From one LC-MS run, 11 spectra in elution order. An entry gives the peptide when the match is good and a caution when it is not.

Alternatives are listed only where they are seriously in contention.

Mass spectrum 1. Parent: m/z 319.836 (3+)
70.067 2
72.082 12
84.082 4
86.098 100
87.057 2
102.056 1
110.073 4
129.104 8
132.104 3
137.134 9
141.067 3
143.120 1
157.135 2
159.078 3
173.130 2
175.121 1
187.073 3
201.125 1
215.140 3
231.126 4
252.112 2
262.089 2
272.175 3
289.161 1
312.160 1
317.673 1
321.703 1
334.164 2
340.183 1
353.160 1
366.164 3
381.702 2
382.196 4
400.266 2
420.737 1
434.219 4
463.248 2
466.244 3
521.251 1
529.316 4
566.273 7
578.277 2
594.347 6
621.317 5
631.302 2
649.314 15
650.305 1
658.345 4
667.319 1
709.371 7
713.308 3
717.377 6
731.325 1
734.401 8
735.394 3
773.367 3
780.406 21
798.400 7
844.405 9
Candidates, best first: {"IADKHNM(ox)L": 0.85}
Calculated mass: 956.4750 Da
Bond coverage: 5 of 7
Species: Schistosoma japonicum
Order not shown by the fragments: K4-N6
Peak identities: 86.098 (immonium L/I), 780.406 (y7-CH4SO), 844.405 (y7), 709.371 (y6-CH4SO), 84.082 (immonium K-NH3), 658.345 (y5), 110.073 (immonium H), 773.367 (y6), 466.244 (y4-CH4SO), 132.104 (y1), 215.140 (y2-CH4SO), 87.057 (immonium N), 157.135 (a2), 340.183 (b6^2)

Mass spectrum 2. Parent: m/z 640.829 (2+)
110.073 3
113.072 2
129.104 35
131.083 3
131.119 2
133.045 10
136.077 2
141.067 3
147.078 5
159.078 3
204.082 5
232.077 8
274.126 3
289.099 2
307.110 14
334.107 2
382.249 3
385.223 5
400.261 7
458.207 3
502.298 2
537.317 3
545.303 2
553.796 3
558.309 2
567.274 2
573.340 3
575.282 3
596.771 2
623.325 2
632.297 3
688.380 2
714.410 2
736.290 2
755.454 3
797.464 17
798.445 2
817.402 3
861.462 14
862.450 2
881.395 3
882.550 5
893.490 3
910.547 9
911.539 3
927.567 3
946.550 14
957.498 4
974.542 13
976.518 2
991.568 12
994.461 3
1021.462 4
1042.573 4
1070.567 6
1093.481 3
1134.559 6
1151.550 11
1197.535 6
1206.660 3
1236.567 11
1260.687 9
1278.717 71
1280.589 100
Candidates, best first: {"GTKIKDAM(ox)IC(cam)AG": 0.99}
Calculated mass: 1279.6264 Da
Bond coverage: 6 of 11
Species: Bos taurus
Order not shown by the fragments: G1-T2, K3-I4, K5-A7, A11-G12
Peak identities: 797.464 (b8-CH4SO), 307.110 (y3), 946.550 (a9), 861.462 (b8), 974.542 (b9), 133.045 (immonium C(cam)), 910.547 (b9-CH4SO), 400.261 (b4), 1134.559 (b10), 147.078 (y2), 881.395 (y8), 131.083 (a2), 159.078 (b2), 141.067 (b2-H2O), 382.249 (b4-H2O), 289.099 (y3-H2O), 714.410 (b7)

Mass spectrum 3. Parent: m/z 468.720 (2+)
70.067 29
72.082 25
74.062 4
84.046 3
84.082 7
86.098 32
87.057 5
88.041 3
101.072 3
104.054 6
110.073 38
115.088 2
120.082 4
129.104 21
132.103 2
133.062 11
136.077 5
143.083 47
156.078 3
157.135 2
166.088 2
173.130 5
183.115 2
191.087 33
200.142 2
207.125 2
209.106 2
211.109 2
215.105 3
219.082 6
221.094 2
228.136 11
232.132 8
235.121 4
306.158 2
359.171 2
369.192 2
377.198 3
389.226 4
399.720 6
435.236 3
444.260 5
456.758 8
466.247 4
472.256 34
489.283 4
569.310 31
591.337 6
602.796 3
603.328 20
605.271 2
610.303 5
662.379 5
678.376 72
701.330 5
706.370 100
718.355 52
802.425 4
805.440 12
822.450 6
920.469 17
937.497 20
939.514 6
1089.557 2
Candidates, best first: {"SMDNSRNL": 0.85}
Calculated mass: 935.4131 Da
Bond coverage: 4 of 7
Order not shown by the fragments: S1-M2, S5-N7
Peak identities: 718.355 (y6), 472.256 (y4-NH3), 191.087 (a2), 86.098 (immonium L/I), 603.328 (y5), 228.136 (y2-H2O), 104.054 (immonium M), 219.082 (b2), 87.057 (immonium N), 701.330 (y6-NH3), 489.283 (y4), 88.041 (immonium D), 132.103 (y1)

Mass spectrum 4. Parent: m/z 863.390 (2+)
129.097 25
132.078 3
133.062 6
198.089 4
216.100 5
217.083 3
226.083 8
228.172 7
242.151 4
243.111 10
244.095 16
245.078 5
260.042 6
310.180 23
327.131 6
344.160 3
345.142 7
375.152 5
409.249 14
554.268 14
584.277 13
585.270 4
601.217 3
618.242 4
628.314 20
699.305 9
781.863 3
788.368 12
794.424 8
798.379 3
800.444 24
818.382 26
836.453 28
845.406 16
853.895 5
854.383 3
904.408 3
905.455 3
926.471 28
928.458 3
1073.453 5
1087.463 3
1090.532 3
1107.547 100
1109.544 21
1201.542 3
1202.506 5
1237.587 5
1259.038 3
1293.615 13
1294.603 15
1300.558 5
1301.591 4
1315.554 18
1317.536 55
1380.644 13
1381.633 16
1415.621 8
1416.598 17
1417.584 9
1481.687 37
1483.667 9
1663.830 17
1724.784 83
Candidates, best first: {"N(deam)QTSGEPSERN(deam)DVKY": 0.15, "NQ(deam)TSGEPSERN(deam)DVKY": 0.15}
The peaks do not settle the modification site.
Peak identities for the first candidate: 1317.536 (b12), 310.180 (y2), 1416.598 (b13), 1381.633 (y12), 244.095 (b2), 1294.603 (y11), 409.249 (y3), 226.083 (b2-H2O), 345.142 (b3), 327.131 (b3-H2O), 1202.506 (b11), 1237.587 (y10), 216.100 (a2), 375.152 (TSGE internal), 618.242 (b6), 585.270 (PSERN(deam) internal), 1090.532 (y9-H2O), 854.383 (p-H2O^2), 1087.463 (b10), 601.217 (b6-NH3)

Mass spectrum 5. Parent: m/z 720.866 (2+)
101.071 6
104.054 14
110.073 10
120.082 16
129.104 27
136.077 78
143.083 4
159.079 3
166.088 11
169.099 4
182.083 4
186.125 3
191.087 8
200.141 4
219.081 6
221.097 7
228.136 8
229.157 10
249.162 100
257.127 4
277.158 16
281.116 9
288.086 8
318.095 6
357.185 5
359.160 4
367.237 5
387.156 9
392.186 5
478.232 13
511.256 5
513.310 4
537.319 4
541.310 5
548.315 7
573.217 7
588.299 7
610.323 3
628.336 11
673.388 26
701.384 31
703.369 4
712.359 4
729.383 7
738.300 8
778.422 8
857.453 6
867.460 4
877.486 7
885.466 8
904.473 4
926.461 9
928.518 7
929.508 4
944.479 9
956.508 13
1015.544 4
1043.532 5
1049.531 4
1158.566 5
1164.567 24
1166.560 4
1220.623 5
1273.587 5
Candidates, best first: {"YIDGDVKLTQSMA": 0.90}
Calculated mass: 1439.6966 Da
Bond coverage: 6 of 12
Species: Schistosoma japonicum
Order not shown by the fragments: Y1-I2, G4-D5, K7-L8, T9-S11, M12-A13
Peak identities: 249.162 (a2), 136.077 (immonium Y), 1164.567 (y11), 277.158 (b2), 104.054 (immonium M), 387.156 (DGDV internal), 191.087 (SM-CO internal), 288.086 (DGD internal), 778.422 (y7), 221.097 (y2), 877.486 (y8), 219.081 (SM internal), 101.071 (immonium Q), 1220.623 (b11), 392.186 (b3), 1049.531 (y10), 712.359 (p-NH3^2), 904.473 (b8)

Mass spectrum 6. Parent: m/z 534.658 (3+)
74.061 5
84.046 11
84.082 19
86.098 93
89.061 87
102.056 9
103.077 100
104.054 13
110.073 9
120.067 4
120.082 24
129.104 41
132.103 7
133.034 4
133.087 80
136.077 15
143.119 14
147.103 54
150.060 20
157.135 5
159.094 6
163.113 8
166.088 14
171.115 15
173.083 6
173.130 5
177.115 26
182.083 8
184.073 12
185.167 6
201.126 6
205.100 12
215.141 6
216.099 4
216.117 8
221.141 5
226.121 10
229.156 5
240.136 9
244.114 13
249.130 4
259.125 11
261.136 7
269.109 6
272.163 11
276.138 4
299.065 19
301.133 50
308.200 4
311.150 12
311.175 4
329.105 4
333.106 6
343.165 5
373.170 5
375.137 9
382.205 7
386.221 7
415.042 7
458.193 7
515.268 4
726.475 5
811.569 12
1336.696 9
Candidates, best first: not identified

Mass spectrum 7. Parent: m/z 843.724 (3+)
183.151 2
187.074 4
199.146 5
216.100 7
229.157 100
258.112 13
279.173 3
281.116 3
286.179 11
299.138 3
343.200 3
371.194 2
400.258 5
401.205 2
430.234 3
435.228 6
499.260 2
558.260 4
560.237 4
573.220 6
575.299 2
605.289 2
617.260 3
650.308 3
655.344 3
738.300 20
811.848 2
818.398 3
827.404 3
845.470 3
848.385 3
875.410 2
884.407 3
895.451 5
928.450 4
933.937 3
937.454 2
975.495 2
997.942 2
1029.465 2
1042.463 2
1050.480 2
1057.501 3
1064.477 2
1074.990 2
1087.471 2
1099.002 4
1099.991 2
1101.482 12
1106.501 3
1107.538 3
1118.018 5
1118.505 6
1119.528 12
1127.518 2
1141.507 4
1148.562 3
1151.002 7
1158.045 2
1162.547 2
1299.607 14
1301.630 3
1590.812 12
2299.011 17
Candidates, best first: {"GTKIKDAMICAGASGVSSCM(ox)GDSGGPL": 0.90}
Calculated mass: 2528.1379 Da
Bond coverage: 7 of 26
Species: Bos taurus
Order not shown by the fragments: G1-I4, K5-M8, I9-S17, S18-D22, P26-L27
Peak identities: 229.157 (y2), 1590.812 (b17), 286.179 (y3), 216.100 (GAS internal), 1151.002 (b25^2), 400.258 (b4), 299.138 (SGGP internal), 845.470 (b8), 430.234 (y5), 343.200 (y4), 1050.480 (b22^2)

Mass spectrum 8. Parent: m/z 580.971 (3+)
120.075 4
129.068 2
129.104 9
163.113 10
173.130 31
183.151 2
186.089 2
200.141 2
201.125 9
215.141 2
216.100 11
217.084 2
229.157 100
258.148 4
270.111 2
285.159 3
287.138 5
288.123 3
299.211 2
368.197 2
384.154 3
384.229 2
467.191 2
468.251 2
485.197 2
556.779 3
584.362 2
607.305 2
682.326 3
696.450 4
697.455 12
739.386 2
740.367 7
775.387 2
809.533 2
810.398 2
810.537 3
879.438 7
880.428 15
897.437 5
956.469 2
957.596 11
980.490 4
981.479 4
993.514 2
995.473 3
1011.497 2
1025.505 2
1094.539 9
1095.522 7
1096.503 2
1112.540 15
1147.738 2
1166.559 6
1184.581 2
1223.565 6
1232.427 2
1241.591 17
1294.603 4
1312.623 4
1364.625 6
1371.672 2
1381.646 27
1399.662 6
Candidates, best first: {"TNAN(deam)TPDRLQQ(deam)ASLPL": 0.50, "TNANTPDRLQ(deam)Q(deam)ASLPL": 0.20, "TN(deam)ANTPDRLQQ(deam)ASLPL": 0.15}
The peaks do not settle the modification site.
Species: Bos taurus
Peak identities for the first candidate: 229.157 (y2), 173.130 (SL-CO internal), 1381.646 (b13-H2O), 1241.591 (b11), 1112.540 (b10), 216.100 (b2), 1094.539 (b10-H2O), 201.125 (SL internal), 1095.522 (b10-NH3), 1223.565 (b11-H2O), 1399.662 (b13), 287.138 (b3), 1312.623 (b12), 1294.603 (b12-H2O), 288.123 (AN(deam)T internal), 556.779 (b10^2), 384.154 (b4-H2O), 217.084 (N(deam)T internal), 270.111 (b3-NH3), 1371.672 (a13), 186.089 (NA internal), 739.386 (PDRLQQ(deam) internal)

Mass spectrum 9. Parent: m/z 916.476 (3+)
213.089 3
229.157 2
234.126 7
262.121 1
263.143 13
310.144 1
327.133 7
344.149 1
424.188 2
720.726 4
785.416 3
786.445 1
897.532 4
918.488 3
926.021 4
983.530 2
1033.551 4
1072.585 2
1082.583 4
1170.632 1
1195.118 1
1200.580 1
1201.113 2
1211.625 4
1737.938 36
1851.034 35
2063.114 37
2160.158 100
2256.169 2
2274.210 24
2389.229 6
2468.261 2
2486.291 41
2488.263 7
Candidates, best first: {"NFPDNPPDIPGGRSLSPAEIQVEAAR": 0.90}
Calculated mass: 2746.3675 Da
Bond coverage: 10 of 25
Order not shown by the fragments: N1-F2, P10-L15, S16-E19, I20-R26
Peak identities: 2160.158 (y21), 2486.291 (y24), 2063.114 (y20), 1737.938 (y17), 1851.034 (y18), 2274.210 (y22), 234.126 (a2), 327.133 (PDN internal), 2389.229 (y23), 926.021 (y18^2), 213.089 (PD internal), 2256.169 (y22-H2O), 983.530 (y19^2), 2468.261 (y24-H2O), 424.188 (PDNP internal), 262.121 (b2), 310.144 (PPD internal), 1195.118 (y23^2), 786.445 (y7), 1170.632 (y11)

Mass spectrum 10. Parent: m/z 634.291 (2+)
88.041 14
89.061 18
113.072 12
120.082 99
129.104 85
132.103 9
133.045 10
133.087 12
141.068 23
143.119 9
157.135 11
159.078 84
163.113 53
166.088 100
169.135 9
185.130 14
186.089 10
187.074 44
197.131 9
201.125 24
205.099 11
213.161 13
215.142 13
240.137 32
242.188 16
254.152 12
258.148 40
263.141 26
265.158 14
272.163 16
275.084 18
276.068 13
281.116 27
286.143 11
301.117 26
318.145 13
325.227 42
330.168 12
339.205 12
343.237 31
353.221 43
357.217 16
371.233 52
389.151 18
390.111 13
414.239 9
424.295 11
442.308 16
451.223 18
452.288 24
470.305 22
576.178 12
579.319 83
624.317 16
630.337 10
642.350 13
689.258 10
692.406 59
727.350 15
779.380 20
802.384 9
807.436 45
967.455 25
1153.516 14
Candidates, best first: {"N(deam)ANC(cam)DLKIGDF": 0.95, "NAN(deam)C(cam)DLKIGDF": 0.05}
The peaks do not settle the modification site.
Calculated mass: 1266.5551 Da
Bond coverage: 8 of 10
Order not shown by the fragments: N1-A2, I8-G9
Peak identities for the first candidate: 166.088 (y1), 120.082 (immonium F), 159.078 (a2), 579.319 (y5), 692.406 (y6), 807.436 (y7), 187.074 (b2), 281.116 (y2), 301.117 (b3), 470.305 (DLKI internal), 389.151 (C(cam)DL internal), 451.223 (y4), 357.217 (DLK internal), 88.041 (a1), 390.111 (NC(cam)D internal), 576.178 (b5), 286.143 (IGD internal), 133.045 (immonium C(cam)), 689.258 (b6), 414.239 (KIGD internal)

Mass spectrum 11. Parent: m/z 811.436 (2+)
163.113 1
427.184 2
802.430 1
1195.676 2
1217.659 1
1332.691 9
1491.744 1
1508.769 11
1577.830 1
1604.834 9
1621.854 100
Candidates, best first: {"RLITELIGSPDDASL with a sodium ion in place of a proton (+21.982 Da); the site is not settled": 0.40}
Peak identities: 1332.691 (b12), 1195.676 (b11), 427.184 (y4), 802.430 (p-H2O^2)

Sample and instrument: The sample derives from Malus domestica. Conditions of this sample: extract: in-gel chymotrypsin digest. The peptides come from proteins digested with chymotrypsin. Spectra were acquired on Q Exactive.